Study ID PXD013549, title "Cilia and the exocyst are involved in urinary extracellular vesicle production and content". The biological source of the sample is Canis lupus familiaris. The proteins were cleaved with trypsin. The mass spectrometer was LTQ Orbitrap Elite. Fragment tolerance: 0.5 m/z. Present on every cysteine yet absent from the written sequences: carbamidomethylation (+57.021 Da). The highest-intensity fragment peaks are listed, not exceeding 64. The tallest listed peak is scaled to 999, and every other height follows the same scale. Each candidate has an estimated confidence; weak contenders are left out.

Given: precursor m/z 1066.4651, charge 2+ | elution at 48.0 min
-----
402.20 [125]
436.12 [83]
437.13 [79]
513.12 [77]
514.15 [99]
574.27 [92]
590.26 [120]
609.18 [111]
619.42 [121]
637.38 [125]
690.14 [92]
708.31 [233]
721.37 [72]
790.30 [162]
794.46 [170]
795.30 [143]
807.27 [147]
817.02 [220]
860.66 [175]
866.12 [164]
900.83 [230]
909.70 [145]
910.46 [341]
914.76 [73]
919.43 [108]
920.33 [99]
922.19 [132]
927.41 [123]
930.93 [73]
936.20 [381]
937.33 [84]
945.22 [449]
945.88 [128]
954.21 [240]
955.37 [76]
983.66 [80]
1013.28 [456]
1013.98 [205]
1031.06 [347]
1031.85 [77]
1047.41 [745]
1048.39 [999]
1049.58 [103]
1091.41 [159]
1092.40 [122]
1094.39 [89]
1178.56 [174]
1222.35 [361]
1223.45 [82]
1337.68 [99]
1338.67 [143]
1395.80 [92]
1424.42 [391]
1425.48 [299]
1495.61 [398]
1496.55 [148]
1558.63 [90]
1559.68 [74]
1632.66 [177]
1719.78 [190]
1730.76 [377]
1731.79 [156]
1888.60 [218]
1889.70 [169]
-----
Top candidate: LEAVSHASDMHCGYGDSAPK
P(correct): 0.99
Alternatives: nothing close
Formula: C88H134N26O32S2
Precursor neutral mass: 2130.916 Da
Identified fragments: y4 (402.20); y6 (574.27); y8 (794.46); y9 (954.21); y10 (1091.41); y11 (1222.35); y12 (1337.68); y13 (1424.42); y14 (1495.61); y15 (1632.66); y15^2 (817.02); y16 (1719.78); y16^2 (860.66); b6 (637.38); b7 (708.31); b9 (910.46); b11 (1178.56); b12 (1338.67); b13 (1395.80); b14 (1558.63); b16 (1730.76); b16^2 (866.12); b18 (1888.60); b6-18 (619.42); y18^2 or b18^2 (945.22); y9 13C (955.37); y10 13C (1092.40); y11 13C (1223.45); y13 13C (1425.48); y14 13C (1496.55); b14 13C (1559.68); b16 13C (1731.79)